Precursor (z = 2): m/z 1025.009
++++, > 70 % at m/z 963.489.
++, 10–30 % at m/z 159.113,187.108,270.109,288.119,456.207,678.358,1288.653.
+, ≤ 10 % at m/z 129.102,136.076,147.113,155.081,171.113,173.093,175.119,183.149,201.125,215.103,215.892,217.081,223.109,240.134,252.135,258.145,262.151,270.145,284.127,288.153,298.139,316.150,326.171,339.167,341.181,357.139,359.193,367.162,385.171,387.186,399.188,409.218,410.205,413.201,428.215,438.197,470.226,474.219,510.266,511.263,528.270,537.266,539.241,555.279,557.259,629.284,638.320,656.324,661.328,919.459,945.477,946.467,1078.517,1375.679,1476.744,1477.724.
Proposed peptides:
1. SVATDVTSPIDPSTPATFSR - 99%
Molecular formula: C88H141N23O33
Calculated mass: 2048.0062 Da
Explained intensity: 82%
Backbone bonds with an ion: 14 of 19
Order not fixed by the main ion series: S1-V2, P9-I10, P12-T14, P15-A16
Peak assignments: y9 (963.489), y12 (1288.653), b2 (187.108), y6 (678.358), a2 (159.113), b5-H2O (456.207), int ATD (288.119), int ATD-H2O (270.109), y14 (1476.744), b3 (258.145), y13 (1375.679), b5 (474.219), y10 (1078.517), int PID (326.171), b4 (359.193), b6-H2O (555.279), int VATD (387.186), y1 (175.119), y9-H2O (945.477), int AT (173.093), b4-H2O (341.181), int TD (217.081), int TPA (270.145), y6-NH3 (661.328), int TDV (316.150), y4 (510.266), b3-H2O (240.134), y9-NH3 (946.467), int AT-H2O (155.081), int TDV-H2O (298.139), int VTS (288.153), int VA (171.113), y2 (262.151), int DV (215.103), int VT (201.125), b7-H2O (656.324), y3 (409.218), int TPA-H2O (252.135), int SPID (413.201)

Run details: The peptides result from digestion with trypsin. Acquired on Q Exactive HF.